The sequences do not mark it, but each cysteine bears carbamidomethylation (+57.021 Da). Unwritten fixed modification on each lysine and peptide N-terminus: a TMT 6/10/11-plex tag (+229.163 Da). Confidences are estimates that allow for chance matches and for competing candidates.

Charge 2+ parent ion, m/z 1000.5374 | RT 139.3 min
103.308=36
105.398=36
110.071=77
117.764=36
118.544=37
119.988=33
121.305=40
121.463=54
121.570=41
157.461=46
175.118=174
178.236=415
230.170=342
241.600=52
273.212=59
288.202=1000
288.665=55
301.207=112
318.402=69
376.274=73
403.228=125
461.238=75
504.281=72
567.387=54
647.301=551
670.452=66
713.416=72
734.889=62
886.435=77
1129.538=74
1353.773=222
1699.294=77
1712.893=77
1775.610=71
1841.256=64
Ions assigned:
mz,ion
175.12,y1 +R
288.20,y2 +L
403.23,y3 +N[Deamidated]
1353.77,y13
734.89,y14^2+ +D
301.21,b1 +A
461.24,b2 +C
647.30,b4 +AD
886.44,b7 +PAA
1129.54,b10 +GSV
1712.89,b15
273.21,a1
504.28,a3
230.17,tag ion
Proposed peptides:
1. ACADPAAGSVILLEN[Deamidated]LR (confidence 99%)
Modifications: deamidation on N15; Calculated mass: 1999.0611 Da; Error: -0.4 ppm; Matched intensity: 67%; Bonds covered: 9 of 16; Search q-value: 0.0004; From protein: Phosphoglycerate kinase (PGK1, A0ABI7VS88); Taxon: Felis catus

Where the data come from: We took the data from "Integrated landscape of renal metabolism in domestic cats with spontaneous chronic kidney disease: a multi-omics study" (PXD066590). The sample under study is from Felis catus. Sample details: material: kidney cortex. Enzyme used for proteolysis: trypsin. Run on Orbitrap Fusion Lumos.